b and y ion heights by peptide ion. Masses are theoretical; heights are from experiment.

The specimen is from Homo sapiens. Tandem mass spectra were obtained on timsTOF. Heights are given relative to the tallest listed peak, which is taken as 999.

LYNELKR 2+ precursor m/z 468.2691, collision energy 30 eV
175.12	282	y1
303.21	68	y2
391.20	310	b3
416.30	322	y3
520.24	254	b4
545.34	378	y4
659.38	954	y5
822.45	999	y6

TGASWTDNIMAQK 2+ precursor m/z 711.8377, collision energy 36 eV
275.17	185	y2
317.15	257	b4
346.21	297	y3
477.25	233	y4
604.27	197	b6
704.38	381	y6
819.40	493	y7
920.45	999	y8
946.43	48	b9
1077.47	221	b10
1106.53	120	y9
1193.56	84	y10

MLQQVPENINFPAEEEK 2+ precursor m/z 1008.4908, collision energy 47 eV
245.13	208	b2
373.19	979	b3
501.25	682	b4
600.32	613	b5
605.28	692	y5
702.33	396	y6
826.41	514	b7
849.40	326	y7
963.44	999	y8
1076.53	247	y9
1190.57	524	y10
1319.61	425	y11
1416.66	781	y12

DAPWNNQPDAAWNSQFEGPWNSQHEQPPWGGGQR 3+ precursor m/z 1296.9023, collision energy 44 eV
584.25	510	b5
698.29	168	b6
757.37	328	y7
826.35	699	b7
854.43	475	y8
959.44	517	y17 2+
1248.59	615	y11
1532.18	999	y27 2+

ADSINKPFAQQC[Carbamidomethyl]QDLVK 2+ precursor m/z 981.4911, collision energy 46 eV
387.19	514	b4
602.35	126	y5
629.33	999	b6
726.38	437	b7
762.38	582	y6
873.45	340	b8
890.44	543	y7
944.48	281	b9
1072.54	301	b10
1333.66	718	y11

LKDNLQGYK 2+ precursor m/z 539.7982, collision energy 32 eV
367.20	535	y3
471.26	517	b4
722.38	272	y6
769.42	526	b7
837.41	999	y7
932.48	535	b8
965.51	482	y8

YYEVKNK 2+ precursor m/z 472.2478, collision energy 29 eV
261.16	681	y2
327.13	695	b2
389.25	999	y3
456.18	437	b3
488.32	230	y4
555.24	506	b4

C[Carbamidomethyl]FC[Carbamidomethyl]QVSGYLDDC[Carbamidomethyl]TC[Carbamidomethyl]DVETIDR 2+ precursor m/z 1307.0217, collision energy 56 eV
290.15	845	y2
308.11	605	b2
403.23	355	y3
468.14	615	b3
504.28	999	y4
596.20	298	b4
633.32	807	y5
695.26	768	b5
732.39	730	y6
782.30	346	b6
839.32	519	b7
847.42	855	y7
1002.38	500	b8
1007.45	173	y8
1115.46	192	b9
1268.52	451	y10
1345.52	788	b11
1383.55	557	y11
1498.58	432	y12
1606.60	672	b13
1611.66	298	y13

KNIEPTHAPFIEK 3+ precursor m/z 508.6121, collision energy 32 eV
317.18	558	y5 2+
389.24	320	y3
568.30	348	b10 2+
633.36	999	y5
683.37	232	b6
704.40	326	y6
841.46	215	y7

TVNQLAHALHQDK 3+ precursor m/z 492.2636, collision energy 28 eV
356.19	472	y6 2+
390.20	999	y3
424.72	243	y7 2+
460.24	62	y8 2+
516.78	534	y9 2+
527.26	500	y4
637.83	520	y11 2+
640.34	389	y5
687.37	909	y12 2+
711.38	423	y6
835.44	340	b8
848.44	409	y7
919.47	368	y8
1032.56	333	y9

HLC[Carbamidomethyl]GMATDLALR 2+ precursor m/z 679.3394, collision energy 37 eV
411.18	740	b3
468.20	999	b4
472.32	518	y4
599.24	324	b5
670.28	490	b6
759.44	611	y7
886.35	407	b8
947.50	647	y9
999.44	204	b9
1070.48	194	b10
1107.53	435	y10
1220.61	83	y11

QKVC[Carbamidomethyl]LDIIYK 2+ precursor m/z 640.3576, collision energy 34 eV
310.18	897	y2
356.23	944	b3
423.26	999	y3
536.34	602	y4
651.37	712	y5
744.37	123	b6
764.46	780	y6
857.45	62	b7
924.49	500	y7
1023.55	753	y8
1151.65	144	y9

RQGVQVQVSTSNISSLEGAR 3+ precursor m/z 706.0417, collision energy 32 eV
285.16	248	b5 2+
303.18	354	y3
334.70	317	b6 2+
398.72	558	b7 2+
432.22	408	y4
441.26	361	b4
448.26	529	b8 2+
491.78	339	b9 2+
542.30	303	b10 2+
545.30	361	y5
567.79	317	y11 2+
569.32	583	b5
585.81	295	b11 2+
632.34	408	y6
660.84	412	y13 2+
668.38	601	b6
699.38	299	b13 2+
719.37	999	y7
742.89	219	b14 2+
774.40	310	y15 2+
796.44	485	b7
832.45	346	y8
895.51	251	b8
946.50	525	y9
971.50	222	b19 2+
982.54	171	b9
1033.53	266	y10
1083.59	288	b10
1134.57	193	y11
1221.61	40	y12
1284.67	324	b12
1320.68	186	y13
1448.73	33	y14